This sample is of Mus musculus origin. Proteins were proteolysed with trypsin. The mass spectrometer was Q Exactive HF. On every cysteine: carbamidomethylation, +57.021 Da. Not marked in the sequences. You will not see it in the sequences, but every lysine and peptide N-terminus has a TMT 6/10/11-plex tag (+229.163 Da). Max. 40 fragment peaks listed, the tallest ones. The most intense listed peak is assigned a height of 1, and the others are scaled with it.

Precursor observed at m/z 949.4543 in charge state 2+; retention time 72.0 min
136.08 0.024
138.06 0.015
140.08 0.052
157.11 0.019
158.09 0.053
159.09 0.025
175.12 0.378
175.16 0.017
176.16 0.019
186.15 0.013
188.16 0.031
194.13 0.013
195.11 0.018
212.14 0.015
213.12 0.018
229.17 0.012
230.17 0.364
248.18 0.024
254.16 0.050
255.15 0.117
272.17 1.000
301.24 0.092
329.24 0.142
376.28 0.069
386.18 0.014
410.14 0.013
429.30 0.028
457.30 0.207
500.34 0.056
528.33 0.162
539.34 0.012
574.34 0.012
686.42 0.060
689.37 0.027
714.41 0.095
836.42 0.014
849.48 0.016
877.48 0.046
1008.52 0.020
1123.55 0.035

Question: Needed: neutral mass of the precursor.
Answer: (m/z − 1.00728) × 2 = 1896.894 Da.

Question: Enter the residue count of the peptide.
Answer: A total of 14 residues.

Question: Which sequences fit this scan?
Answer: VQAWYMDESTADPR (confidence 99%)

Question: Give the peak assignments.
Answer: y1 = 175.12 | y2 = 272.17 | b1 = 329.24 | b2 = 457.30 | b3 = 528.33 | b4 = 714.41 | b5 = 877.48 | b6 = 1008.52 | b7 = 1123.55 | y1-18 = 157.11 | y1-17 = 158.09 | y2-18 = 254.16 | y2-17 = 255.15 | a1 = 301.24 | a2 = 429.30 | a3 = 500.34 | a4 = 686.42 | a5 = 849.48 | internal QAW = 386.18 | internal YMD = 410.14 | immonium Y = 136.08 | immonium W = 159.09 | tag ion = 230.17

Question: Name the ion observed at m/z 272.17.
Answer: m/z 272.17 is assigned as y2, that is, the last 2 residues (PR), charge 1+.